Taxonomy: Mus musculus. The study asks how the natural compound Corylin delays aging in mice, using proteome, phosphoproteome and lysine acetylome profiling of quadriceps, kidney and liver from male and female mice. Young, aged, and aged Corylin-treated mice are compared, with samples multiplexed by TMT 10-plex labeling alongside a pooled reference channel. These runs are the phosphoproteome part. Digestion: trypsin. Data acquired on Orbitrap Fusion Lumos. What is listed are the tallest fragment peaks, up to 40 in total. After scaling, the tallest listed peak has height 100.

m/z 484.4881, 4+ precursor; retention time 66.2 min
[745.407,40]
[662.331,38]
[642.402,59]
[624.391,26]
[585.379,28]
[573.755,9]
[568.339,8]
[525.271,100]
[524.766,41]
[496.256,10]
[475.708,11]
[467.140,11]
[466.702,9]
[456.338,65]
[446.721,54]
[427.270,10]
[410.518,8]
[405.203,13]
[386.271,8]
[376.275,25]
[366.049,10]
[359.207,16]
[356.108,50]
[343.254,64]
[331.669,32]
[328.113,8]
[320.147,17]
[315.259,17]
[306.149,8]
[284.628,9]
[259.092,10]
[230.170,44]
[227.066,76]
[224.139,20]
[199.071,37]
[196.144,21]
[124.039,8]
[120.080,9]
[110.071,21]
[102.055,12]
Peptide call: [+229.1629]-ILEGM[+15.9949]GVT[+79.9663]FHC[+45.9877]K[+229.1629]
Assignment confidence: 99%
PTMs: a TMT 6/10/11-plex tag on the N-terminus, oxidation on M5, phosphorylation on T8, methylthio (MMTS) blocking on C11 and a TMT 6/10/11-plex tag on K12
Elemental formula: C76[13C]8H138N17[15N]2O24PS3
Theoretical neutral mass: 1933.9271 Da
Share of listed intensity explained: 63%
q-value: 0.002
Protein match: Titin (Ttn, A2ASS6)
Organism: Mus musculus
Order not shown by the fragments: G6-T8
Peaks accounted for:
[745.407,40] <?>
[662.331,38] <y3>
[642.402,59] <b4>
[624.391,26] <b4-H2O>
[585.379,28] <b3>
[573.755,9] <y7++>
[568.339,8] <?>
[525.271,100] <y2>
[524.766,41] <y7-H3PO4++>
[496.256,10] <y6-H3PO4++>
[475.708,11] <?>
[467.140,11] <?>
[466.702,9] <?>
[456.338,65] <b2>
[446.721,54] <y5-H3PO4++>
[427.270,10] <?>
[410.518,8] <?>
[405.203,13] <y4++>
[386.271,8] <?>
[376.275,25] <y1>
[366.049,10] <?>
[359.207,16] <?>
[356.108,50] <?>
[343.254,64] <b1>
[331.669,32] <y3++>
[328.113,8] <?>
[320.147,17] <?>
[315.259,17] <a1>
[306.149,8] <?>
[284.628,9] <?>
[259.092,10] <?>
[230.170,44] <intact tag>
[227.066,76] <?>
[224.139,20] <?>
[199.071,37] <?>
[196.144,21] <?>
[124.039,8] <?>
[120.080,9] <immonium F>
[110.071,21] <immonium H>
[102.055,12] <immonium E>